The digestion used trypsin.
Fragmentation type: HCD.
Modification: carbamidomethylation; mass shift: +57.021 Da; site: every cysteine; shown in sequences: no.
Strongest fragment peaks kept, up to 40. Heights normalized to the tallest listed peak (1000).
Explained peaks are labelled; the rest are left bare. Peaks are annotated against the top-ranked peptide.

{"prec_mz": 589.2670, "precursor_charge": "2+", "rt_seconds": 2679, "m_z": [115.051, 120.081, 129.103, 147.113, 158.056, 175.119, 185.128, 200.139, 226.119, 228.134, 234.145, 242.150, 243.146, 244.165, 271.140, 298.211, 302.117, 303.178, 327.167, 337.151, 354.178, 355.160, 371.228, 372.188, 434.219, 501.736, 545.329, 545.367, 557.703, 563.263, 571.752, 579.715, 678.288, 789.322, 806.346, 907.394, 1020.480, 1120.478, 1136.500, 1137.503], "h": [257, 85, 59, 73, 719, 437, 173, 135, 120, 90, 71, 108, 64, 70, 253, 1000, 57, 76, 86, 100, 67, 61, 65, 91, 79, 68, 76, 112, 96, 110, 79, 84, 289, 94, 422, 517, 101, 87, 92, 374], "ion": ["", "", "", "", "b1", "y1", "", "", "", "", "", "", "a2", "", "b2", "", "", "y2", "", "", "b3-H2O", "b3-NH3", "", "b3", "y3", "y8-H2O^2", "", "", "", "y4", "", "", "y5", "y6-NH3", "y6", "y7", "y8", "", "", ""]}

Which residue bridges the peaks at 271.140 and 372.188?
They sit 101.048 apart, and that matches threonine (T) (residue mass 101.048).

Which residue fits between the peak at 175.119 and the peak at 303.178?
The gap equals 128.059 and corresponds to glutamine (Q), which has a residue mass of 128.059.

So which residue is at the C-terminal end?
R, arginine.

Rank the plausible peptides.
[Carbamyl]-NLTQDEMQR
Probability correct: 99%